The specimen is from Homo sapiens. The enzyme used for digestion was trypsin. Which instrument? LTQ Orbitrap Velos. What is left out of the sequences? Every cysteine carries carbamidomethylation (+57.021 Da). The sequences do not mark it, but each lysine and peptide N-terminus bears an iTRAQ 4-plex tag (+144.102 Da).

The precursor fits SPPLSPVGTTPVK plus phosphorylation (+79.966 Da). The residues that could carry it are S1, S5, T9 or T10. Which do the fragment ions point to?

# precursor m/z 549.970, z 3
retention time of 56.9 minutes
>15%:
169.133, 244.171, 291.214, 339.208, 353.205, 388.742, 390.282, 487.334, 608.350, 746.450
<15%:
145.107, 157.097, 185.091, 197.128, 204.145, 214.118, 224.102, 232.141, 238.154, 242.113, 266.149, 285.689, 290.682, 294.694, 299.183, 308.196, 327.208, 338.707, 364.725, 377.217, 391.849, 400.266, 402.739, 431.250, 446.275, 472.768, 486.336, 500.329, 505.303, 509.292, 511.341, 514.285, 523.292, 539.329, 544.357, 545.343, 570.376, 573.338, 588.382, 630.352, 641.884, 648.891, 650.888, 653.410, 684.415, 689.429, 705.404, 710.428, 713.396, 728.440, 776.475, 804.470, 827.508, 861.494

Supporting ion data: b1 at 232.141 and b4 at 539.329. Fit: S5, not S1. The ions y5 at 689.429 and y6 at 746.450 fit S5 and not T9. y4 at 588.382, y5 at 689.429 and y6 at 746.450 will fit S5 but will not fit T10. It is on S5, making the peptide SPPLS[Phospho]PVGTTPVK.

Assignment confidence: almost certain, 99%
Labelled peaks: 145.107 = cleaved tag | 157.097 = int. VG | 169.133 = int. PV-CO | 197.128 = int. PV | 204.145 = a1 | 232.141 = b1 | 244.171 = y3^2+ | 285.689 = y4-H2O^2+ | 291.214 = y1 | 294.694 = y4^2+ | 308.196 = int. PPL | 364.725 = y6-H2O^2+ | 390.282 = y2 | 487.334 = y3 | 539.329 = b4 | 570.376 = y4-H2O | 588.382 = y4 | 608.350 = b5-H3PO4 | 689.429 = y5 | 705.404 = b6-H3PO4 | 728.440 = y6-H2O | 746.450 = y6 | 804.470 = b7-H3PO4 | 827.508 = y7-H2O | 861.494 = b8-H3PO4